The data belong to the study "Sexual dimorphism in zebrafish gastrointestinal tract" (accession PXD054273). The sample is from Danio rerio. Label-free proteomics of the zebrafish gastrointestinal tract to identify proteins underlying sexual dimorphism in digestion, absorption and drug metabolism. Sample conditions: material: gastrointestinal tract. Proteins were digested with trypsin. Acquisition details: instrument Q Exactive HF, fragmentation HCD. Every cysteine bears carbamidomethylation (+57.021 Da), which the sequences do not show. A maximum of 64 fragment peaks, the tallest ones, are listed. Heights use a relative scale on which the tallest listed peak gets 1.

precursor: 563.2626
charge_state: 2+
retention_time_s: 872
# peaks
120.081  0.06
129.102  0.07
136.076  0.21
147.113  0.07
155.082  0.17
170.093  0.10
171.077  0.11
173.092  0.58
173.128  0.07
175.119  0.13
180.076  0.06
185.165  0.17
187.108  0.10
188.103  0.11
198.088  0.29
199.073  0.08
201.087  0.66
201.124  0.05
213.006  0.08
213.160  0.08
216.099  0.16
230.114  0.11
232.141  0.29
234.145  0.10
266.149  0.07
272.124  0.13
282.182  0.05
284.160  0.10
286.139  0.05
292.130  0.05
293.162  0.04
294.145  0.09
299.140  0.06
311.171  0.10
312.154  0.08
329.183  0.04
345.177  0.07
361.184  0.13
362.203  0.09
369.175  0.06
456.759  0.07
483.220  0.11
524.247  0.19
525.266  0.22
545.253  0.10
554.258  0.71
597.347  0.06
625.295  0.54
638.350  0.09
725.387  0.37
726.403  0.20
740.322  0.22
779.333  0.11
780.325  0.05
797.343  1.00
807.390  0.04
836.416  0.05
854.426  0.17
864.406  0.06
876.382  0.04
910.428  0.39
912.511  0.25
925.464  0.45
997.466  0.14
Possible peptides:
#1 QSIGN[+0.9840]TYEGR - almost certain
Modifications: deamidation on N5 | Molecular formula: C46H72N14O19 | Theoretical neutral mass: 1124.5098 Da | Matched intensity: 50% | Cleavages seen: 9 of 9 | Organism: Danio rerio | Measured neutral mass: 1124.511 Da
Peak identities: y7 (797.343), p-H2O²⁺ (554.258), y5 (625.295), y8 (910.428), b2-H2O (198.088), y2 (232.141), y6 (740.322), imm(Y) (136.076), y4 (524.247), b2 (216.099), y9 (997.466), y1 (175.119), y3 (361.184), b5-H2O (483.220), y7-H2O (779.333), a2 (188.103), b3-H2O (311.171), b3-NH3 (312.154), b2-NH3 (199.073), SI-CO internal (173.128), b4-NH3 (369.175), IGN[+0.9840] internal (286.139), SI internal (201.124), y7-NH3 (780.325), b3 (329.183), b8-H2O (876.382)